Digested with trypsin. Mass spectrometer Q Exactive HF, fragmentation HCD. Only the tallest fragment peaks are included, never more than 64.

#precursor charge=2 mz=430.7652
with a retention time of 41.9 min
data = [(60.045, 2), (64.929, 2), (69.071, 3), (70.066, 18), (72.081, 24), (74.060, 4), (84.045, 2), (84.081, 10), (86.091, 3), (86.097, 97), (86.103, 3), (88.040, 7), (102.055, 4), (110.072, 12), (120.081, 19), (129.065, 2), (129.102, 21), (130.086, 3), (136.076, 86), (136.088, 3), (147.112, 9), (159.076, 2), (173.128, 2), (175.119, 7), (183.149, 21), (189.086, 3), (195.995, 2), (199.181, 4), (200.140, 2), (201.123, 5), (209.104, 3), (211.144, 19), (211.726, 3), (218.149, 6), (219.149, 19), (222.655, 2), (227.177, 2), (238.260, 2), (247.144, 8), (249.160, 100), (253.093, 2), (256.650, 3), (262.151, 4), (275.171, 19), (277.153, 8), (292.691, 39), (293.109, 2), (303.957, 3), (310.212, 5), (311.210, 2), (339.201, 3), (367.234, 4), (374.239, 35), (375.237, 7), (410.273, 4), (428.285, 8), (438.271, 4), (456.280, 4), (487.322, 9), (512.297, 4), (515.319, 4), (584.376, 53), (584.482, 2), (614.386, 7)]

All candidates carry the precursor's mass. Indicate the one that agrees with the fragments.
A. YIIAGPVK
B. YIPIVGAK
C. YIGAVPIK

Candidate B. Count of matched b and y ions: 4 for A, 8 for B and 4 for C.

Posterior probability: 0.99
Marked peaks: 70.066 is P immonium; 72.081 is V immonium; 84.081 is K-NH3 immonium; 86.097 is L/I immonium; 129.065 is internal-GA; 129.102 is y1-H2O; 130.086 is y1-NH3; 136.076 is Y immonium; 147.112 is y1; 183.149 is internal-IP-CO; 200.140 is y2-H2O; 201.123 is y2-NH3; 211.144 is internal-IP; 218.149 is y2; 249.160 is a2; 275.171 is y3; 277.153 is b2; 292.691 is y6(2+); 310.212 is internal-PIV; 367.234 is internal-PIVG; 374.239 is y4; 438.271 is internal-PIVGA; 487.322 is y5; 584.376 is y6